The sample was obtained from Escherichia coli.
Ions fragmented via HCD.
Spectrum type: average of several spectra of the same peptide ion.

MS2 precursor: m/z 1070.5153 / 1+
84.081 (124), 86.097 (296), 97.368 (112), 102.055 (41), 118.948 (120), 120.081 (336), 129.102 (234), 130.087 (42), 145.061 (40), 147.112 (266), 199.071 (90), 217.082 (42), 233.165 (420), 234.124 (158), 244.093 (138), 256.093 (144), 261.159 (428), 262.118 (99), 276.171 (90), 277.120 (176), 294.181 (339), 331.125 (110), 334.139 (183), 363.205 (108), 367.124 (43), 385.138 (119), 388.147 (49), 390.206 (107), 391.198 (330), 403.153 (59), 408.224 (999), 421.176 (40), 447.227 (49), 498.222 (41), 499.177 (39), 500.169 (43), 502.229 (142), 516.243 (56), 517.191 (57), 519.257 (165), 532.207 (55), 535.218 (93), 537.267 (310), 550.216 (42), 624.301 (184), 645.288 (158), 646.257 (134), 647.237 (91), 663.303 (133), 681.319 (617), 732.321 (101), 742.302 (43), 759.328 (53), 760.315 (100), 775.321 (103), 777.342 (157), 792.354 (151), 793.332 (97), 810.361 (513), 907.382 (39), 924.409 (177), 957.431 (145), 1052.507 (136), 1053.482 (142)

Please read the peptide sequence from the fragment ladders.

The neutral mass calculated from the precursor m/z 1070.5153 and charge 1+ is 1069.508 Da.

From a start of water plus a proton (19.018), the y ions read from the C-terminal end:
y1 147.112: +128.094 = K
y2 294.181: +147.069 = F
y3 408.224: +114.043 = N
y4 537.267: +129.043 = E
y5 624.301: +87.034 = S
y6 681.319: +57.018 = G
y7 810.361: +129.042 = E
y8 957.431: +147.070 = F
From the final y ion to the full peptide (MH+): 113.08 = L/I

b fragments, read from the N-terminus, starting with one proton (1.007):
b2 261.159: +260.152 = a gap that could be F + L/I
b3 390.206: +129.047 = E
b4 447.227: +57.021 = G
b6 663.303: +216.076 = a gap that could be C + L/I, or D + T, or E + S
b7 777.342: +114.039 = N
b8 924.409: +147.067 = F
What remains between the final b ion and the whole peptide (MH+, less water)? 128.10 = K

For the matched peptide, LFEGSENFK, the calculated mass is 1069.508 Da. The masses do not tell L from I, so that choice is not read from the ladders.

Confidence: near certain, 99%
Peak identities: 84.081 [Imm-K-17], 86.097 [Imm-L/I], 102.055 [Imm-E], 120.081 [Imm-F], 129.102 [y1-18], 145.061 [internal-GS], 147.112 [y1], 199.071 [internal-SE-18], 217.082 [internal-SE], 233.165 [a2], 234.124 [internal-NF-28], 244.093 [internal-EN], 261.159 [b2], 262.118 [internal-NF], 276.171 [y2-18], 277.120 [internal-FE], 294.181 [y2], 331.125 [internal-SEN], 334.139 [internal-FEG], 388.147 [internal-GSEN], 390.206 [b3], 408.224 [y3], 421.176 [internal-FEGS], 447.227 [b4], 516.243 [b5-18], 519.257 [y4-18], 537.267 [y4], 624.301 [y5], 645.288 [b6-18], 663.303 [b6], 681.319 [y6], 759.328 [b7-18], 760.315 [b7-17], 777.342 [b7], 792.354 [y7-18], 793.332 [y7-17], 810.361 [y7], 907.382 [b8-17], 924.409 [b8], 957.431 [y8], 1052.507 [prec-18], 1053.482 [prec-17]